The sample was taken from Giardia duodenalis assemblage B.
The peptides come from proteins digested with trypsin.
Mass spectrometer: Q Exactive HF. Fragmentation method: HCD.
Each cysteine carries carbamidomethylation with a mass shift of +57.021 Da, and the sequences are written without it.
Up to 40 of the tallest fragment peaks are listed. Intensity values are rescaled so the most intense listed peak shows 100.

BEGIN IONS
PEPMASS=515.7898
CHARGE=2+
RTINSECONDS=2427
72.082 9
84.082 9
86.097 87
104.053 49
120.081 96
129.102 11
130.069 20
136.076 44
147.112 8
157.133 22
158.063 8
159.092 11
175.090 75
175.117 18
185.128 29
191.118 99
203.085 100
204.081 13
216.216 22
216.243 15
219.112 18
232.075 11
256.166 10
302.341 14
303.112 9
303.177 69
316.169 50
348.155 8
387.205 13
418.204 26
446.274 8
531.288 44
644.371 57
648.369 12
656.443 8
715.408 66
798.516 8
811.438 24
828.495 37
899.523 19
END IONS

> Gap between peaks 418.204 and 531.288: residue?
The two peaks differ by 113.084; this matches leucine or isoleucine (L/I), residue mass 113.084.

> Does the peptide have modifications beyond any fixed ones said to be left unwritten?
No, there is none to report.

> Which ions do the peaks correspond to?
175.117 = y1, 303.177 = y3, 418.204 = y4, 531.288 = y5, 644.371 = y6, 715.408 = y7, 828.495 = y8, 899.523 = y9, 203.085 = b2, 316.169 = b3, 387.205 = b4, 175.090 = a2, 157.133 = internal-AL-CO, 185.128 = internal-AL, 256.166 = internal-ALA, 86.097 = Imm-L/I, 104.053 = Imm-M

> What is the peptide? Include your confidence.
#1 MALALLDGAR (confident)

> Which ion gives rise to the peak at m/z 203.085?
m/z 203.085 is due to b2, that is, the first 2 residues (MA), charge 1+.